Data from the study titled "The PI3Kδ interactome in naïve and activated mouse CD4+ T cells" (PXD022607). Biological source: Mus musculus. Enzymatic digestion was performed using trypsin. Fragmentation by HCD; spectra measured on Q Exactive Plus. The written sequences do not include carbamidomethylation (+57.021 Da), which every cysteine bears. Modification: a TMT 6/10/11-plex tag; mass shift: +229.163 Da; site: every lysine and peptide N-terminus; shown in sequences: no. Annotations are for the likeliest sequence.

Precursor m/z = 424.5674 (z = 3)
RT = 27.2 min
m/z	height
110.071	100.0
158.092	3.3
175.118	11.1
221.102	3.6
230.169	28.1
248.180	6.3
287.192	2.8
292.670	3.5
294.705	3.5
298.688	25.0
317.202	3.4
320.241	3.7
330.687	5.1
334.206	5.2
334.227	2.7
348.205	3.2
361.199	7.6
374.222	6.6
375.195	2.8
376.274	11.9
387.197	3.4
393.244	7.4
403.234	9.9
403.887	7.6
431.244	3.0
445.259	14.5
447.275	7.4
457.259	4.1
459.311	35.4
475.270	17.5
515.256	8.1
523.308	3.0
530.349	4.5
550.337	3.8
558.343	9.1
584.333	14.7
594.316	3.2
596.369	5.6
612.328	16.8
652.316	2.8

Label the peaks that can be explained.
[(110.07, "H immonium"), (230.17, "cleaved tag"), (287.19, "b1"), (298.69, "y3-64(2+)"), (330.69, "y3(2+)"), (374.22, "b2"), (375.20, "b5(2+)"), (376.27, "y1"), (403.23, "precursor-64(3+)"), (447.28, "a3"), (457.26, "b3-18"), (459.31, "y2-64"), (475.27, "b3"), (523.31, "y2"), (584.33, "a4"), (594.32, "b4-18"), (596.37, "y3-64"), (612.33, "b4")]

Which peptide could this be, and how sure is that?
GSTHHM[+15.9949]K - very high, 99%

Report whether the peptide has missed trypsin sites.
The peptide contains none.

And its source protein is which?
Phosphatidylinositol 4,5-bisphosphate 3-kinase catalytic subunit delta isoform (Pik3cd, O35904), residues 673 to 679; it is shared, with other genes numbering 1.